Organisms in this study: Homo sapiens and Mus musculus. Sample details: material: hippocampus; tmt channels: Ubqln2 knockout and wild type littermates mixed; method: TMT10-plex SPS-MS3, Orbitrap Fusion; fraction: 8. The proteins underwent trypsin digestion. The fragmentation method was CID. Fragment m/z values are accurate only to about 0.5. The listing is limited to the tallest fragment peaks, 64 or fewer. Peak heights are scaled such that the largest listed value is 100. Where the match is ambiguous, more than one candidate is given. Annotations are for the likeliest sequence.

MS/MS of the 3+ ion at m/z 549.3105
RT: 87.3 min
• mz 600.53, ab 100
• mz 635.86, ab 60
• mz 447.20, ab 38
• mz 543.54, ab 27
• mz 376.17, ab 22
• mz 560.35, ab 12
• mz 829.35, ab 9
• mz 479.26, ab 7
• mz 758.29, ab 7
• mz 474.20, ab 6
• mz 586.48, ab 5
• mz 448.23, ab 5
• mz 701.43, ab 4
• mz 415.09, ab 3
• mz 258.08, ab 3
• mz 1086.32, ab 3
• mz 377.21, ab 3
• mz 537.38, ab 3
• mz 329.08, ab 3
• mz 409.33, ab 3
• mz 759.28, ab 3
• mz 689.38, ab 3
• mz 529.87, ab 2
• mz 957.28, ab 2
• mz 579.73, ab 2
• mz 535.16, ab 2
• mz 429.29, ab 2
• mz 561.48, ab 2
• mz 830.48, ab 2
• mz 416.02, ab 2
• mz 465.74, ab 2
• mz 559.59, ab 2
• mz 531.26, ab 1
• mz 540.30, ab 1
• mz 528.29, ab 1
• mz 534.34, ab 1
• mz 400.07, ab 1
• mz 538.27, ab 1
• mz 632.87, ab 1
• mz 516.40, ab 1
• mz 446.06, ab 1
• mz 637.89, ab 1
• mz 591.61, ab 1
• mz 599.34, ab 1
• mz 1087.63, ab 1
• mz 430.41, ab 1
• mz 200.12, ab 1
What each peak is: y(1) (376.17), y(2) (447.20), y(3) (560.35), y(4) (689.38), y(5)++ (409.33), b(5) (758.29), b(6) (829.35), b(7) (957.28), b(7)++ (479.26), b(8) (1086.32), b(9)++ (600.53), b(10)++ (635.86), y(1) isotope (377.21), y(2) isotope (448.23), y(3) isotope (561.48), b(5) isotope (759.28), b(6) isotope (830.48)
Sequence: (tmt)-ANDDIAQEIAK(tmt), almost certain
Modifications: a TMT 6/10/11-plex tag on the N-terminus and a TMT 6/10/11-plex tag on K11 | Molecular formula: C65[13C]8H122N16[15N]2O24 | Calculated monoisotopic mass: 1644.9088 Da | Mass error: +0.5 ppm | Matched intensity: 77% | From protein: Protein O-glucosyltransferase 1 (Poglut1, Q8BYB9) | Protein positions: 330-340 | Protein's organism: Mus musculus